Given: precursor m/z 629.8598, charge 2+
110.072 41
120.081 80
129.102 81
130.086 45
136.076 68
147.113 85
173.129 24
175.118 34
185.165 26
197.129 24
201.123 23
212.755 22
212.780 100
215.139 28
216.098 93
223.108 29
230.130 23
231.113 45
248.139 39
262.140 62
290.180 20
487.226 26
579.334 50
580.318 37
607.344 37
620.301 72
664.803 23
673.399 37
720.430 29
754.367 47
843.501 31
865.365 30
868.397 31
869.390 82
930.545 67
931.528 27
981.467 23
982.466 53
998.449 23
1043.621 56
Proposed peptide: SQISGIVATLNR
Chance of being right: 0.90
Runners-up: none found
Modified residues: none; Chemical formula: C53H95N17O18; Error: +0.8 ppm; Intensity explained: 18%; Cleavages seen: 5 of 11; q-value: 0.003; From protein: Uncharacterized protein si:dkey-250d21.1 (si:dkey-250d21.1, A0A8M1RR96); Residues: 1088-1099; Measured neutral mass: 1257.705 Da; Peptide ends: one end was not made by the enzyme; Order not fixed by the main ion series: S1-Q2, G5-I6, V7-N11
Fragment ions: b2 216.098 | y9 930.545 | y10 1043.621 | y6 673.399 | y1 175.118 | y8 843.501

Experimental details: Sample organism: Danio rerio. Conditions of this sample: material: gastrointestinal tract. enzyme=trypsin. The spectra come from Q Exactive HF, and fragmentation was by HCD.